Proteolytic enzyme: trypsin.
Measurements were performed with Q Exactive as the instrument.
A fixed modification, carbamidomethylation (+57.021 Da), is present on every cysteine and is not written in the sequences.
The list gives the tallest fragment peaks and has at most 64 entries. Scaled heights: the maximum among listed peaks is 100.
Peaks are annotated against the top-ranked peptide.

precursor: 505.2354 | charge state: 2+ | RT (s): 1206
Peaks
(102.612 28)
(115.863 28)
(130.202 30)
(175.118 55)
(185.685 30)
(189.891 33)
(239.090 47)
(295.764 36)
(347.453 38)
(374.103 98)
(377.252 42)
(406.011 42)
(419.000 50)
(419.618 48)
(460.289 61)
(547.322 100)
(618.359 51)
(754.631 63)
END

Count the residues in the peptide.
Peptide length = 9 residues.

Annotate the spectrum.
y1 +R 175.12, y4 +TLA 460.29, y5 +S 547.32, y6 +A 618.36, b3-H2O 374.10

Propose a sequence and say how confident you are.
1. EDM[Oxidation]ASTLAR | 99%

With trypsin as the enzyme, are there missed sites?
There are none.

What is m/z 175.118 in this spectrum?
The signal at m/z 175.118 corresponds to y1, namely the last residue (R), charge 1+.

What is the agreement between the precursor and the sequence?
The calculated m/z is 505.2346, so the error is +1.6 ppm.

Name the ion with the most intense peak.
m/z 547.322 corresponds to y5, i.e. the last 5 residues (STLAR), charge 1+.